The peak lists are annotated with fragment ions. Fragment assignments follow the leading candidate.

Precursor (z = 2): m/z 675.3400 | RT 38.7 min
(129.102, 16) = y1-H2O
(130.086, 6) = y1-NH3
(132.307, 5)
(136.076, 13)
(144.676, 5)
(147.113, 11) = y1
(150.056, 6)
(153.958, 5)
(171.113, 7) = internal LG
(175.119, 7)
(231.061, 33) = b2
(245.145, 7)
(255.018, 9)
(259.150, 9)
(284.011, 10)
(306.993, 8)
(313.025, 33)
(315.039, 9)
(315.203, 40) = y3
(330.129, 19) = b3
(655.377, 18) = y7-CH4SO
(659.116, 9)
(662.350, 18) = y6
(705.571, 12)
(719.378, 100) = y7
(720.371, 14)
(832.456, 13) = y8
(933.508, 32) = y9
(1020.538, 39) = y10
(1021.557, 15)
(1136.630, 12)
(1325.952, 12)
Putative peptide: DDVSTLGSM[+15.9949]LPAK (strong)
Chemical formula: C56H96N14O22S | Calculated mass: 1348.6544 Da | Error: +8.2 ppm | Protein's organism: Homo sapiens | Measured neutral mass: 1348.665 Da | Residues the ladder does not order: S8-L10, P11-A12

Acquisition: Organism: Homo sapiens. Protease: trypsin. Acquired with HCD fragmentation.